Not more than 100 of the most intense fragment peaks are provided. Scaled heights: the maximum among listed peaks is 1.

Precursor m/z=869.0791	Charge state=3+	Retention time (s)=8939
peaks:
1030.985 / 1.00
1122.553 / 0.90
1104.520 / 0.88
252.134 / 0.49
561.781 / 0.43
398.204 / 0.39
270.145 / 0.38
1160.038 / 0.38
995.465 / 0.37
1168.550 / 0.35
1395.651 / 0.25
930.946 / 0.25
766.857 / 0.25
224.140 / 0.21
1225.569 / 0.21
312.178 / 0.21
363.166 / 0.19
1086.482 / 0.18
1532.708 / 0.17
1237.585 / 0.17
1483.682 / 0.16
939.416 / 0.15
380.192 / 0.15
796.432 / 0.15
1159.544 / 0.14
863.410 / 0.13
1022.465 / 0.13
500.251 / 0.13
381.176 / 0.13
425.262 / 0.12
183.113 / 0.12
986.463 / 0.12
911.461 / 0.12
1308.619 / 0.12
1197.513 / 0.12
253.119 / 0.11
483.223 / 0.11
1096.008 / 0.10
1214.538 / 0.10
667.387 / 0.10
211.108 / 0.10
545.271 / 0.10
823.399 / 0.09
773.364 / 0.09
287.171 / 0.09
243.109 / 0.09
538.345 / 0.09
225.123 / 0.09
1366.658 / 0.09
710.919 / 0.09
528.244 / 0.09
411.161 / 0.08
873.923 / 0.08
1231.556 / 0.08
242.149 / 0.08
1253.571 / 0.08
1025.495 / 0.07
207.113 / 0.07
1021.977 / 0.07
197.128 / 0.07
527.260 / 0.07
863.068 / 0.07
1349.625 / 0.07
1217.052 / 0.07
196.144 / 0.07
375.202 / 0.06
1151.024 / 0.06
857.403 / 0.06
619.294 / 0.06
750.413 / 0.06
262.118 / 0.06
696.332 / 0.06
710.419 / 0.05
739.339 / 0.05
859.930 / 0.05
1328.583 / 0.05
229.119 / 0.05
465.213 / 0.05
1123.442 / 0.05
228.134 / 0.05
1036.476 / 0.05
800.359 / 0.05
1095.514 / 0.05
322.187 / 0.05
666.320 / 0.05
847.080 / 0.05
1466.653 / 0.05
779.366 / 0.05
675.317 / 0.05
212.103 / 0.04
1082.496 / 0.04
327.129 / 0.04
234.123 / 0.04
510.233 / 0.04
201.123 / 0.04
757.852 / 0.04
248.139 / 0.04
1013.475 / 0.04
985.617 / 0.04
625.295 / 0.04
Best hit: no confident match
Observed mass: 2604.215 Da

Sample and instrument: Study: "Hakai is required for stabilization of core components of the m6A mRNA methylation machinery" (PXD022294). organism=Drosophila melanogaster. Sample conditions: strain: S2R+; material: cells; genotype: control knockdown (lacZ dsRNA). Proteolysis: trypsin. Run on Q Exactive Plus, fragmented with HCD.